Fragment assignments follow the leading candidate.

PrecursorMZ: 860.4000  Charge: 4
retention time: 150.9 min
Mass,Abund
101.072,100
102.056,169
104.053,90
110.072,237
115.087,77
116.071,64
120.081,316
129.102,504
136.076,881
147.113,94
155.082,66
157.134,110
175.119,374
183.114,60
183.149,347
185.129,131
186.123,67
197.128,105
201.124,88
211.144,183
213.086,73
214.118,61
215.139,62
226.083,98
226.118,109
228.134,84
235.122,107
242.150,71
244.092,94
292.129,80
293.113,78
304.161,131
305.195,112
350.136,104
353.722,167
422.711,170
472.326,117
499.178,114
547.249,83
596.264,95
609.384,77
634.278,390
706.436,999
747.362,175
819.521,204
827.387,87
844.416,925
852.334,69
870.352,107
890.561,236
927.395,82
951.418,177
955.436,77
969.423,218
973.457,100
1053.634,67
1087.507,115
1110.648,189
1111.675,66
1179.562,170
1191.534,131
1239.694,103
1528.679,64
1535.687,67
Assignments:
y1 +R: 175.119
y2 +E: 304.161
y4 +NE: 547.249
y5 +S: 634.278
y6 +L: 747.362
y7 +P: 844.416
y7^2: 422.711
y8 +E: 973.457
y9 +N: 1087.507
b2 +LA: 185.129
b10: 1191.534
b10^2: 596.264
b14: 1535.687
b17^2 +MKN[Deamidated]: 955.436
y7-NH3: 827.387
a2: 157.134
internal AAA: 214.118
imm(Q): 101.072
imm(E): 102.056
imm(M): 104.053
imm(Y): 136.076
Rank 1: LAEQAERYDDMAAAMKN[Deamidated]VTELNEPLSNEER, probability 85% / other, probability 15%
Modified residues: deamidation on N17; Molecular formula: C142H228N40O55S2; Precursor error: -0.2 ppm; Intensity explained: 41%; Backbone bonds with an ion: 12 of 29; From protein: 14-3-3 protein gamma (YWHAG, P61981); Observed mass: 3437.571 Da

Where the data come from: Source organism: Homo sapiens. Sample conditions: material: peripheral blood mononuclear cells; treatment: untreated control; extract: nuclear proteins; method: Q Exactive LC-MS/MS. Digestion of the proteins employed trypsin. The fragments were produced by HCD.